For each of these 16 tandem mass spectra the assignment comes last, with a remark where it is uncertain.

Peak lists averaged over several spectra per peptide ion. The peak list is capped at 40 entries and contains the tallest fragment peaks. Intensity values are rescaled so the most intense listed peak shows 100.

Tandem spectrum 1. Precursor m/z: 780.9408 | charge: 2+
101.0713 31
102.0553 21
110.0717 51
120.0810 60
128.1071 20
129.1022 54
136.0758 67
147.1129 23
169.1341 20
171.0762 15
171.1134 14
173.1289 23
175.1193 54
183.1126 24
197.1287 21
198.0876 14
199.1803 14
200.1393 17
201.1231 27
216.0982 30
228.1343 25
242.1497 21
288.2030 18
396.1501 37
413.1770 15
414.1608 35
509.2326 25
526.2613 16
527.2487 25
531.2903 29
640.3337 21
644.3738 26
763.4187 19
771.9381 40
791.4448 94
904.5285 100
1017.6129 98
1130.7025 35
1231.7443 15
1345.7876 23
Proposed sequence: QSNTLLIFIN(+0.98)QIR
Confidence: 99%
Fragment matches: 904.53 [y7+]; 1017.61 [y8+]; 791.44 [y6+]; 120.08 [imm(F)]; 175.12 [y1+]; 771.94 [precursor-H2O++]; 414.16 [b4-NH3+]; 1130.70 [y9+]; 101.07 [a1+]; 216.10 [b2+]; 531.29 [y4+]; 644.37 [y5+]; 527.25 [b5-NH3+]; 1345.79 [y11+]; 242.15 [int. QI]; 640.33 [b6-NH3+]; 288.20 [y2+]; 526.26 [b5-H2O+]; 1231.74 [y10+]; 413.18 [b4-H2O+]; 198.09 [b2-H2O+]

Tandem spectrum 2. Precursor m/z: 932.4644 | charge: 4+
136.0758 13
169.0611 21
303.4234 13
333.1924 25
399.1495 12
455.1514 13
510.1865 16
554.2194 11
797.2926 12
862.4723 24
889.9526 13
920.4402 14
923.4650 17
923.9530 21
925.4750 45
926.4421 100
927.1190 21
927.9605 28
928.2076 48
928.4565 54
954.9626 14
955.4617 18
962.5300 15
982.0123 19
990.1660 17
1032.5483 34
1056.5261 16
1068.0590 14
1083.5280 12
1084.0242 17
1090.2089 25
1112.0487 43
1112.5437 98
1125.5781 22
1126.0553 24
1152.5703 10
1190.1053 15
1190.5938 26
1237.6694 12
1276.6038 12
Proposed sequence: QGSSVTSLSDTAATRIPYPTESQNYNLGARLDWK
Confidence: 60%
Fragment matches: 928.46 [precursor-NH3++++ 13C]; 928.21 [precursor-NH3++++]; 927.96 [precursor-H2O++++]; 1090.21 [y29+++]; 333.19 [y2+]; 1125.58 [b22++]; 169.06 [b2-NH3+]; 1056.53 [y28+++]; 136.08 [imm(Y)]

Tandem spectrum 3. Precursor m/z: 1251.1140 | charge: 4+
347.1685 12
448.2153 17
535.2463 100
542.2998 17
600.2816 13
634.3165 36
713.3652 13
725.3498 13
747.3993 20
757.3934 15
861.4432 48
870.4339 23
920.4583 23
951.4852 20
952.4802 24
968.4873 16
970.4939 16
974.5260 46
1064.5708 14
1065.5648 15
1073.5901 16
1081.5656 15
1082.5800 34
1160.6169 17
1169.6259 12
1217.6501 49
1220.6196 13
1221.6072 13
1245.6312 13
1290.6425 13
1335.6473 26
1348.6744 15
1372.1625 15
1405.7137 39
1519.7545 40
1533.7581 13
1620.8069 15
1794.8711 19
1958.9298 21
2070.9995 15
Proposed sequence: QDLATGGVQVLSSTFLDETPSLAPN(+0.98)GTMVIYSSSQGMGSVLNLVSTDGR
Confidence: 90%
Fragment matches: 535.25 [y5+]; 1217.65 [y12+]; 861.44 [y8+]; 974.53 [y9+]; 1405.71 [y14+]; 634.32 [y6+]; 1082.58 [b11+]; 952.48 [b10-NH3+]; 870.43 [b9+]; 951.49 [b10-H2O+]; 747.40 [y7+]; 1794.87 [y18+]; 1160.62 [y11+]; 448.22 [y4+]; 1073.59 [y10+]; 1348.67 [y13+]; 1620.81 [y16+]; 1065.56 [b11-NH3+]; 2071.00 [y20+]; 1064.57 [b11-H2O+]; 1221.61 [y24-NH3++]; 725.35 [b8-NH3+]; 1533.76 [y15+]; 347.17 [y3+]; 1169.63 [b12+]

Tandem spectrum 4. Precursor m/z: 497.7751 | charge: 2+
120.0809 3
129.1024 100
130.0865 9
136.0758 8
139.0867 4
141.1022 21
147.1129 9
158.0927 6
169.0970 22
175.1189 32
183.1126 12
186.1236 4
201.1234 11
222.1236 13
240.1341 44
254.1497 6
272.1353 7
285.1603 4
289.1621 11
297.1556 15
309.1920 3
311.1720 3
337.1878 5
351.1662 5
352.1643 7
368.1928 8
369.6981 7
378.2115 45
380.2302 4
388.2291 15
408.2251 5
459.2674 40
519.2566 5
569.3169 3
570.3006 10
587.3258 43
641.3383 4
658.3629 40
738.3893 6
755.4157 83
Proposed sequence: Q(-17.03)KPAQAVNR
Confidence: 99%
Fragment matches: 755.42 [y7+]; 378.21 [y7++]; 240.13 [b2+]; 587.33 [y5+]; 459.27 [y4+]; 658.36 [y6+]; 175.12 [y1+]; 169.10 [int. PA]; 141.10 [int. PA-CO]; 297.16 [int. PAQ]; 388.23 [y3+]; 222.12 [b2-H2O+]; 289.16 [y2+]; 570.30 [y5-NH3+]; 368.19 [int. PAQA]; 369.70 [y7-NH3++]; 272.14 [y2-NH3+]; 738.39 [y7-NH3+]; 158.09 [y1-NH3+]; 408.23 [b4+]; 337.19 [b3+]; 519.26 [b5-NH3+]; 380.23 [a4+]; 641.34 [y6-NH3+]; 285.16 [int. AVN]; 309.19 [a3+]

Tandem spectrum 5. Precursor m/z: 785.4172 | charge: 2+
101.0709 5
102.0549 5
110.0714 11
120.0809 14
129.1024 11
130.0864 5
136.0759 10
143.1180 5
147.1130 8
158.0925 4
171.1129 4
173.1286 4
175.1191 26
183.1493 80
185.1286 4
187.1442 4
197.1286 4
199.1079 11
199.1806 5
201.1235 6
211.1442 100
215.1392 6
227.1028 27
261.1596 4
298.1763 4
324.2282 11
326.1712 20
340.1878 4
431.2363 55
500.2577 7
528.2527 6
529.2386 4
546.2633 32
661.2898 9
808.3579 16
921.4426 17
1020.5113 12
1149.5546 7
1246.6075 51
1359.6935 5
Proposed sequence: PLLPEVLFDN(+0.98)GQAR
Confidence: 99%
Fragment matches: 211.14 [b2+]; 183.15 [a2+]; 431.24 [y4+]; 1246.61 [y11+]; 546.26 [y5+]; 227.10 [int. PE]; 175.12 [y1+]; 326.17 [int. PEV]; 921.44 [y8+]; 808.36 [y7+]; 120.08 [imm(F)]; 1020.51 [y9+]; 324.23 [b3+]; 199.11 [int. PE-CO]; 661.29 [y6+]; 1149.55 [y10+]; 1359.69 [y12+]; 101.07 [imm(Q)]; 102.05 [imm(E)]; 340.19 [int. LPE]; 158.09 [y1-NH3+]; 261.16 [int. LF]; 529.24 [y5-NH3+]

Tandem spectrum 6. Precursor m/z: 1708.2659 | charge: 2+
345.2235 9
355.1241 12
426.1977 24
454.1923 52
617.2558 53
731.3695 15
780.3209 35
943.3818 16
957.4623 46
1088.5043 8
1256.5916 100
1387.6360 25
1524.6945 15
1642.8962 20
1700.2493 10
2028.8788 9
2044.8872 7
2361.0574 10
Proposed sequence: Q(-17.03)ENVYYYITTLNENYHMPAMPEGAEEGIR
Confidence: 90%
Fragment matches: 1256.59 [y12+]; 617.26 [b5+]; 454.19 [b4+]; 957.46 [y9+]; 780.32 [b6+]; 1387.64 [y13+]; 426.20 [a4+]; 943.38 [b7+]; 731.37 [y7+]; 1524.69 [y14+]; 355.12 [b3+]; 345.22 [y3+]; 2028.88 [b16+]; 1088.50 [y10+]; 2044.89 [y18+]

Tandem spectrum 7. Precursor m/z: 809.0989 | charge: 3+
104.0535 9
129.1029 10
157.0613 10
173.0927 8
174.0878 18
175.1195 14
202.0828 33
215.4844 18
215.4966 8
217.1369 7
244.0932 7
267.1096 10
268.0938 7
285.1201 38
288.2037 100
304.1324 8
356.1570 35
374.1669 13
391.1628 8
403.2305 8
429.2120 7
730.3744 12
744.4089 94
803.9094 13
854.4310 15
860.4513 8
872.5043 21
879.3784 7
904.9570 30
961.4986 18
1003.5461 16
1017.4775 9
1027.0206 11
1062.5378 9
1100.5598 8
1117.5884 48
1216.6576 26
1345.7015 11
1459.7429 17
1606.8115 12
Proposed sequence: QKLLEDGIDPTELLASVGSSQPK
Confidence: 60%
Not ruled out: QAFNKPGELNIDRVNAQQARR (15%)
Fragment matches (best match): 129.10 [y1-H2O+]; 860.45 [y9+]

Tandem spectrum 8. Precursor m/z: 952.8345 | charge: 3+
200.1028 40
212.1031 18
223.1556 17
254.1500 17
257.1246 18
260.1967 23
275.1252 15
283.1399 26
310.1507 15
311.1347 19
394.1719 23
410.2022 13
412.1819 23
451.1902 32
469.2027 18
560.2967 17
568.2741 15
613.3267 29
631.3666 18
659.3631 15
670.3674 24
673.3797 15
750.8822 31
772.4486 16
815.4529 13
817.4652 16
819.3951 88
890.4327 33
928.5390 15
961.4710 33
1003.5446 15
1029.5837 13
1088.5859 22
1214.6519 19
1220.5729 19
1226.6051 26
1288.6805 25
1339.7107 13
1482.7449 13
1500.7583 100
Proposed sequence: QAGATGVVTALHHIPN(+0.98)GEVWSVEEILK
Confidence: 90%
Fragment matches: 1500.76 [y13+]; 200.10 [b2+]; 750.88 [y13++]; 613.33 [b13-H2O++]; 1288.68 [y11+]; 260.20 [y2+]; 412.18 [b5-NH3+]; 1088.59 [b12-H2O+]; 1214.65 [y22++]; 311.13 [b4-NH3+]; 257.12 [b3+]; 469.20 [b6-NH3+]; 631.37 [y5+]; 817.47 [y7+]; 1003.54 [y8+]; 568.27 [b7-NH3+]; 275.13 [int. HH]; 310.15 [b4-H2O+]; 1339.71 [b14-NH3+]; 1482.74 [y13-H2O+]

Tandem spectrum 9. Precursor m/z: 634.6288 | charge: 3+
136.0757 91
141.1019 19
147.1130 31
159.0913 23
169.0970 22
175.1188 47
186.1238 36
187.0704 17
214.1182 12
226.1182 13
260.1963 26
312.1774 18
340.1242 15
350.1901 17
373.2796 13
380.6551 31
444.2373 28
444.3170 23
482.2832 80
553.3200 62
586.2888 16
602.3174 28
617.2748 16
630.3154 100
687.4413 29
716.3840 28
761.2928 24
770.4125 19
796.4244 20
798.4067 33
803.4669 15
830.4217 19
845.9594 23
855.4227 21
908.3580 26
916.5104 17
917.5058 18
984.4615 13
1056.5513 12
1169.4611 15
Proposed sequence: QSYFHDFFNYAGIHR
Confidence: 90%
Fragment matches: 136.08 [imm(Y)]; 482.28 [y4+]; 553.32 [y5+]; 175.12 [y1+]; 380.66 [b6-H2O++]; 716.38 [y6+]; 908.36 [b7-NH3+]; 761.29 [b6-NH3+]; 830.42 [y7+]; 312.18 [y2+]; 1169.46 [b9-NH3+]

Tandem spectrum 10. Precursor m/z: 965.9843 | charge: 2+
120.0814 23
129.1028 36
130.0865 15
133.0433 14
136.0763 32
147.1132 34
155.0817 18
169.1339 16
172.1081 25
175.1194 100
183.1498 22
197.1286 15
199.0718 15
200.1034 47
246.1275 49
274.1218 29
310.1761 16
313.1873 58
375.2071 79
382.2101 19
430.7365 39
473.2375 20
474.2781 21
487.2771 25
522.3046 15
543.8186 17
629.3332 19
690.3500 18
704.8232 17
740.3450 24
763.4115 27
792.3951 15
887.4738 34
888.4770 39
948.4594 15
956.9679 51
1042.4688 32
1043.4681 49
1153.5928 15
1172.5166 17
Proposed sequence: QAIINDDLNMLTDVPMK
Confidence: 90%
Fragment matches: 375.21 [y3+]; 313.19 [b3+]; 200.10 [b2+]; 129.10 [y1-H2O+]; 147.11 [y1+]; 172.11 [a2+]; 474.28 [y4+]; 690.35 [y6+]; 522.30 [b5-H2O+]; 130.09 [y1-NH3+]

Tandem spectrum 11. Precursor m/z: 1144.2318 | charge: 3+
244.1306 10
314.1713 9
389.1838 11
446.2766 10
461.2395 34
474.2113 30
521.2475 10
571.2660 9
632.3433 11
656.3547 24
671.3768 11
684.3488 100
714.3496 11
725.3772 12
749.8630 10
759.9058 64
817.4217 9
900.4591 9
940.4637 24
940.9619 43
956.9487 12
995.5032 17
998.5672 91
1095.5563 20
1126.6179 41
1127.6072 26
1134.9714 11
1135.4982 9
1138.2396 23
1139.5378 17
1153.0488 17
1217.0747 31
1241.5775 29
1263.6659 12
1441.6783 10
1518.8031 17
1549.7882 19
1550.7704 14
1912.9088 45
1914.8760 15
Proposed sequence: Q(-17.03)RQVMVYTHDSIGLGEDGPTHQPVEQVASLR
Confidence: 90%
Fragment matches: 998.57 [y9+]; 759.91 [y14++]; 1912.91 [b17+]; 1126.62 [y10+]; 1217.07 [b22++]; 1241.58 [b10+]; 1127.61 [y10+ 13C]; 1138.24 [precursor-H2O+++]; 1095.56 [y21++]; 995.50 [y19++]; 1153.05 [b21++]; 1518.80 [y14+]; 725.38 [b6+]; 956.95 [b17++]; 1263.67 [y11+]; 632.34 [y11++]; 1441.68 [b12+]; 446.28 [y4+]; 749.86 [b13++]; 817.42 [y15++]

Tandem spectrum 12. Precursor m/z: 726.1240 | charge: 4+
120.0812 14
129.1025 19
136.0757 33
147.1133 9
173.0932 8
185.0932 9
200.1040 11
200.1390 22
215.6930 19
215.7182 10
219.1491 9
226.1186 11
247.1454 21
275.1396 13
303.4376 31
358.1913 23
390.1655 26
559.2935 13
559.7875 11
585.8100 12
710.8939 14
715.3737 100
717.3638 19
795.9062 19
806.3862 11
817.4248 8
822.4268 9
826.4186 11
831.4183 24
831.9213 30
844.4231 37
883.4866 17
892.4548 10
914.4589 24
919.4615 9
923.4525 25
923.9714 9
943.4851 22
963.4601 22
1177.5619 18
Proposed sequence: RAWDKNELAYITEAPSLVEPENVTR
Confidence: 90%
Fragment matches: 715.37 [y6+]; 844.42 [y7+]; 136.08 [imm(Y)]; 831.92 [b14++ 13C]; 923.45 [b16++]; 914.46 [b16-H2O++]; 831.42 [b14++]; 358.19 [y6++]; 943.49 [y8+]; 795.91 [b13++]; 185.09 [int. PS]

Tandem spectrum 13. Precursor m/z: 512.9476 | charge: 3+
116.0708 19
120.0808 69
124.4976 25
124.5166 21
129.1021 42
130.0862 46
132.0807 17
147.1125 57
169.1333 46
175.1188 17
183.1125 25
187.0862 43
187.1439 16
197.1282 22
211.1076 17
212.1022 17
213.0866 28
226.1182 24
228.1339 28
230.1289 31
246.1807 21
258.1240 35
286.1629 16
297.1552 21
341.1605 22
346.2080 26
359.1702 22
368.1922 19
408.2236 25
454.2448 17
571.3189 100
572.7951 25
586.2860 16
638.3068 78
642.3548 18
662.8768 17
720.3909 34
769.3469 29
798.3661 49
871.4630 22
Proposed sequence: PN(+0.98)GLHTRPAAQFVK
Confidence: 90%
Fragment matches: 120.08 [imm(F)]; 147.11 [y1+]; 130.09 [y1-NH3+]; 129.10 [y1-H2O+]; 720.39 [y13++]; 213.09 [b2+]; 572.80 [b11++]; 197.13 [y3++]; 246.18 [y2+]; 368.19 [int. PAAQ]; 662.88 [y12++]

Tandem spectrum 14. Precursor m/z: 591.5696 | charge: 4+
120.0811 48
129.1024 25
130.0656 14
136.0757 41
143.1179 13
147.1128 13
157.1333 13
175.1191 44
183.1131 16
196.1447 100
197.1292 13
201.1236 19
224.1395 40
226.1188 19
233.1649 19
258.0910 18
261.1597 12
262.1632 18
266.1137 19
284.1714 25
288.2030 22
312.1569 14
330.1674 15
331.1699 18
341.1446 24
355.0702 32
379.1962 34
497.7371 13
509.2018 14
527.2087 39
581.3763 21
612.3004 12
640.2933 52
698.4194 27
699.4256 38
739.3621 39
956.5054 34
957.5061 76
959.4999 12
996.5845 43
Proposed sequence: PQDGEIVVTGASGGVGSTAVALLHK
Confidence: 90%
Fragment matches: 640.29 [b6+]; 996.58 [y10+]; 527.21 [b5+]; 739.36 [b7+]; 284.17 [y2+]; 129.10 [y1-H2O+]; 341.14 [b3+]; 581.38 [y5+]; 226.12 [b2+]; 509.20 [b5-H2O+]; 147.11 [y1+]; 612.30 [a6+]

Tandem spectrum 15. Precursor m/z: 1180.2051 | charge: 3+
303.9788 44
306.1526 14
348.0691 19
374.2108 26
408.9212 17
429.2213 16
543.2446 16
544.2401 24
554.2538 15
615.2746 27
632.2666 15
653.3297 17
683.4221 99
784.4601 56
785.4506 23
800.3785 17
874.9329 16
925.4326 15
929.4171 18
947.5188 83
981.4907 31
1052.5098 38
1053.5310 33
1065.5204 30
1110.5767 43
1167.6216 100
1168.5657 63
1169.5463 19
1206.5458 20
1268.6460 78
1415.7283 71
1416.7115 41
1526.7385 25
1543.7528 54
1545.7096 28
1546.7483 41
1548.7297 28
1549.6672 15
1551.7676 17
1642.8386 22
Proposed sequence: Q(-17.03)FGIDAWQM(+15.99)EGADNYGNVQFTGYYTPVIQAR
Confidence: 90%
Fragment matches: 1167.62 [y10+]; 683.42 [y6+]; 947.52 [y8+]; 1268.65 [y11+]; 1415.73 [y12+]; 784.46 [y7+]; 1543.75 [y13+]; 1110.58 [y9+]; 1416.71 [y12+ 13C]; 1546.75 [y27-H2O++]; 615.27 [b6+]; 374.21 [y3+]; 1526.74 [y13-NH3+]; 544.24 [b5+]; 785.45 [y7+ 13C]; 1642.84 [y14+]; 929.42 [b8+]; 429.22 [b4+]

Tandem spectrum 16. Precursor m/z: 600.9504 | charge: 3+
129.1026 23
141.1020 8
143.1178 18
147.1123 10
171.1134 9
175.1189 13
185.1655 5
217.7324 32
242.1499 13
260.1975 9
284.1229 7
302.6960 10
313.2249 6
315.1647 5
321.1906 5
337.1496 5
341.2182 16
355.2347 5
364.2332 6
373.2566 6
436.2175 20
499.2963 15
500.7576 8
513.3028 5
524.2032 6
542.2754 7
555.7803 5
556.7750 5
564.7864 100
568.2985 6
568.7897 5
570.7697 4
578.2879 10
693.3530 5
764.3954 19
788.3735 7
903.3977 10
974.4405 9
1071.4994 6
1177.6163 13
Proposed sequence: QAM(+15.99)IAAGAPADC(+57.02)EPQVR
Confidence: 90%
Fragment matches: 499.30 [y4+]; 175.12 [y1+]; 903.40 [y7+]; 974.44 [y8+]; 788.37 [y6+]; 1071.50 [y9+]

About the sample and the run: The sample is from Escherichia coli. Peptides were fragmented with HCD.